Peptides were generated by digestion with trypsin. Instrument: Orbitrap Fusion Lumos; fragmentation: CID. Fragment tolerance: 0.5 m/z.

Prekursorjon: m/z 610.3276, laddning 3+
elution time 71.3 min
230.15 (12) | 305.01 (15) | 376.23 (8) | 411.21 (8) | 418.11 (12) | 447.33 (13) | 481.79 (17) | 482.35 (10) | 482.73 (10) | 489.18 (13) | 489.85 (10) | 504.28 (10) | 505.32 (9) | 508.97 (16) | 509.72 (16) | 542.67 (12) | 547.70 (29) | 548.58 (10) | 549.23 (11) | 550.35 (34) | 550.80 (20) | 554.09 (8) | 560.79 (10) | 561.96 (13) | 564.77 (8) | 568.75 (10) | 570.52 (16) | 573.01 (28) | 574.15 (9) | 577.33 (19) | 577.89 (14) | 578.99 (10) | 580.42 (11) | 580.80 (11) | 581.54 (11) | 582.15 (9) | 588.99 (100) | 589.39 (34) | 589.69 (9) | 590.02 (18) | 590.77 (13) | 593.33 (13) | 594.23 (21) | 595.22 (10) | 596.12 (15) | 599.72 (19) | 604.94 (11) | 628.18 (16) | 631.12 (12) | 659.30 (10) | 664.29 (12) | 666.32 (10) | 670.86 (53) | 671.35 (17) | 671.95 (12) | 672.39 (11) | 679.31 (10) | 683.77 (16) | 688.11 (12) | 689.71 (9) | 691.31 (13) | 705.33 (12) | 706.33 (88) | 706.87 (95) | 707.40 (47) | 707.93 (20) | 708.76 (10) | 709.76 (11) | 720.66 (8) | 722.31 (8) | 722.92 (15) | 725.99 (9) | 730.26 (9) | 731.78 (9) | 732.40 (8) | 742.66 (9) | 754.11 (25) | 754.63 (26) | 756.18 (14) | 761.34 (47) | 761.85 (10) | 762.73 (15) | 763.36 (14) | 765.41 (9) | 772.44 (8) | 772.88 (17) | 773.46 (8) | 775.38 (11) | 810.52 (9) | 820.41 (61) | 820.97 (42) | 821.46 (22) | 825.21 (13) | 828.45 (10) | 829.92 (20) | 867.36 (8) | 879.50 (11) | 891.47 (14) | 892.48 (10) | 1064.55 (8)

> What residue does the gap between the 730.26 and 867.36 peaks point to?
gap=137.10; residue=histidine (H); residue mass=137.06

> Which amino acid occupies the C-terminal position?
The residue is arginine (R).

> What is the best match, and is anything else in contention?
[+42.0106]-M[+15.9949]DIAIQHPWFK[+229.1629]R (very strong)

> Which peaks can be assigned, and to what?
305.01 is b2+, 418.11 is b3+, 489.18 is b4+, 550.35 is y6++, 670.86 is y8++, 679.31 is y3+, 706.87 is y9++, 730.26 is b6+, 820.41 is y11++, 867.36 is b7+

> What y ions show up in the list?
y3, y6, y8, y9 and y11.

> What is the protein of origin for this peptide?
Alpha-crystallin A chain (CRYAA, P02470, Bos taurus), residues 1 to 12.

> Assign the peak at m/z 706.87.
Ion y9++ is the peak at m/z 706.87: the last 9 residues (AIQHPWFKR), charge 2+.